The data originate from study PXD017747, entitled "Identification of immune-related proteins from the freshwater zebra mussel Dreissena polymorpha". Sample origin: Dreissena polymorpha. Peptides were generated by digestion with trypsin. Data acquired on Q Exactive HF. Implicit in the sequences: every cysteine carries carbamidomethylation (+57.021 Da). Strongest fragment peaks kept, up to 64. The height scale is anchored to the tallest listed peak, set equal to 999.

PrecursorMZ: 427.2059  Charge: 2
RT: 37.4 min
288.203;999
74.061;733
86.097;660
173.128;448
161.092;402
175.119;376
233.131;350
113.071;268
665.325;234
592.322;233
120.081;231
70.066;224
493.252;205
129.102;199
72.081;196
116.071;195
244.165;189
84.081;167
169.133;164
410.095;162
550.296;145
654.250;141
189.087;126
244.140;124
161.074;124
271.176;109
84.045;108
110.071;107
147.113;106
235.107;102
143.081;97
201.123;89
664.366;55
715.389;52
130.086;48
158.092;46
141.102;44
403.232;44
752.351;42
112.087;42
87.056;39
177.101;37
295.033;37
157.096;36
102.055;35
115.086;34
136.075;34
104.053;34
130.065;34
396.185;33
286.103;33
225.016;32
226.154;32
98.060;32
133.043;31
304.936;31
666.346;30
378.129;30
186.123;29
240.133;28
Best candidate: TSDFDIR (confidence 99%)
Precursor error: -0.6 ppm; Bond coverage: 6 of 6; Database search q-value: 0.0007; Precursor neutral mass: 852.397 Da; Order not fixed by the main ion series: none
Ion assignments: 74.06 = a1, 86.10 = imm(L/I), 112.09 = imm(R-NH3), 120.08 = imm(F), 158.09 = y1-NH3, 161.09 = a2, 175.12 = y1, 189.09 = b2, 271.18 = y2-NH3, 286.10 = b3-H2O, 288.20 = y2, 378.13 = int DFD, 403.23 = y3, 550.30 = y4, 665.33 = y5, 752.35 = y6